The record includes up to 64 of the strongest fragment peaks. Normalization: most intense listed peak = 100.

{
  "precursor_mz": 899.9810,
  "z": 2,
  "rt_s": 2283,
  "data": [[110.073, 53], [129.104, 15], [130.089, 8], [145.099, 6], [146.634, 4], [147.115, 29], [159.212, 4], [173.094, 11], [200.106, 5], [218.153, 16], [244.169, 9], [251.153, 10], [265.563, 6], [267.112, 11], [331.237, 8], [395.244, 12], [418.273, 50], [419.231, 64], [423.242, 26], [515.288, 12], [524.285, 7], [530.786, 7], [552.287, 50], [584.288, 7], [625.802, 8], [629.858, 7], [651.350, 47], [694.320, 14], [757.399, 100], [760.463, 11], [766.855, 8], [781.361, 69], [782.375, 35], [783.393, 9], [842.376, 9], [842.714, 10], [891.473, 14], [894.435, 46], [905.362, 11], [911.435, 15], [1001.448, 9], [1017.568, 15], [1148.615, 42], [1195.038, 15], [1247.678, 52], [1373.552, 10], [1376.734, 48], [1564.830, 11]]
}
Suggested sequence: TAIHEVMEQQTISIAK (90%)
Modifications: none; Elemental formula: C77H131N21O26S; Theoretical neutral mass: 1797.9295 Da; Mass error: +10.0 ppm; Explained intensity: 64%; Bond coverage: 13 of 15; Residues whose order the peaks leave open: T1-A2, T11-I12
Peak annotations: 110.073 (immonium H), 129.104 (y1-H2O), 130.089 (y1-NH3), 145.099 (a2), 147.115 (y1), 173.094 (b2), 218.153 (y2), 251.153 (int(IH)), 267.112 (int(HE)), 331.237 (y3), 395.244 (a4), 418.273 (y4), 423.242 (b4), 552.287 (b5), 584.288 (b10²⁺), 625.802 (b11-H2O²⁺), 651.350 (b6), 757.399 (y13²⁺), 760.463 (y7), 891.473 (precursor-NH3²⁺), 911.435 (b8), 1017.568 (y9), 1148.615 (y10), 1247.678 (y11), 1376.734 (y12)

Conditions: The specimen is from Homo sapiens. Proteolysis: trypsin. Fragmentation used: HCD.